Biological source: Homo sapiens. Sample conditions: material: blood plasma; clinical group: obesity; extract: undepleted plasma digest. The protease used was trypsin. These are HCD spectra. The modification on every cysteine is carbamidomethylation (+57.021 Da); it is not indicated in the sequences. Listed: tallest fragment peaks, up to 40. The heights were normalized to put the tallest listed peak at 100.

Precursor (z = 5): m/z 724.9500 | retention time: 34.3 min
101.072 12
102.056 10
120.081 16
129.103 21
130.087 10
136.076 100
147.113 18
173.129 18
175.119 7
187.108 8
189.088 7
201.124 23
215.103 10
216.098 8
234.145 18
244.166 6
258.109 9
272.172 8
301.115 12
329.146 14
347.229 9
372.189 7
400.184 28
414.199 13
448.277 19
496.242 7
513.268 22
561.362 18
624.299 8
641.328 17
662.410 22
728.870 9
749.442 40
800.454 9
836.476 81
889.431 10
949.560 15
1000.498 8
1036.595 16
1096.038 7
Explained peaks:
ion	m/z
y1 +K	147.113
y2 +S	234.145
y3 +L	347.229
y4 +T	448.277
y5 +L	561.362
y6 +T	662.410
y7 +S	749.442
y8 +S	836.476
y9 +L	949.560
y10 +S	1036.595
y20++	1096.038
b2 +VD	215.103
b3 +N	329.146
b4 +A	400.184
b5 +L	513.268
b6 +Q	641.328
y1-H2O	129.103
y1-NH3	130.087
b5-NH3	496.242
b6-NH3	624.299
a2	187.108
a4	372.189
VT-CO internal	173.129
ST internal	189.088
VT internal	201.124
QS internal	216.098
QE internal	258.109
DNA internal	301.115
DNAL internal	414.199
immonium Q	101.072
immonium E	102.056
immonium Y	136.076
Candidate: VDNALQSGNSQESVTEQDSKDSTYSLSSTLTLSK selected as M+1 (fairly high)
Modifications: none
Theoretical neutral mass: 3618.7021 Da
Intensity explained: 89%
Measured neutral mass: 3619.714 Da (M+1 peak)
Stretches of unproven order: V1-D2, S7-V14, T15-Y24